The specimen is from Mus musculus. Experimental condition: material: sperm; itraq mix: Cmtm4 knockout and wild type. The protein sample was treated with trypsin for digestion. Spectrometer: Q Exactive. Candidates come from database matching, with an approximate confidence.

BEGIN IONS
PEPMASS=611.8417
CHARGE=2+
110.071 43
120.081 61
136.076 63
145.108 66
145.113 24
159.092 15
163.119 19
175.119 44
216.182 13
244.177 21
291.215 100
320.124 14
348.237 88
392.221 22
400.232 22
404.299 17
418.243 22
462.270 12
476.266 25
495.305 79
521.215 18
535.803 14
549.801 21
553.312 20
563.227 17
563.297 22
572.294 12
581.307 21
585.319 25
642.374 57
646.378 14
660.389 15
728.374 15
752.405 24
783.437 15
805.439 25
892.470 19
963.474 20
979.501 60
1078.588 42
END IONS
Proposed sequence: (+144.10)-VSSYFFGK(+144.10)
Confidence: 0.99
Other contenders: none
Modified residues: an iTRAQ 4-plex tag on the N-terminus and an iTRAQ 4-plex tag on K8
Molecular formula: C54[13C]6H87N11[15N]2O14
Calculated monoisotopic mass: 1221.6637 Da
Share of listed intensity explained: 62%
Backbone bonds with an ion: 7 of 7
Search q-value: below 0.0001
Neutral mass: 1221.669 Da
Order not shown by the fragments: none
Peak labels: 291.215 is y(1)+ +K(+144.10), 348.237 is y(2)+ +G, 495.305 is y(3)+ +F, 642.374 is y(4)+ +F, 805.439 is y(5)+ +Y, 892.470 is y(6)+ +S, 979.501 is y(7)+ +S, 244.177 is b(1)+ +(+144.10)-V, 418.243 is b(3)+ +SS, 581.307 is b(4)+ +Y, 728.374 is b(5)+ +F, 400.232 is b(3)-H2O+, 563.297 is b(4)-H2O+, 216.182 is a(1)+, 553.312 is a(4)+, 120.081 is F immonium, 136.076 is Y immonium, 145.108 is tag ion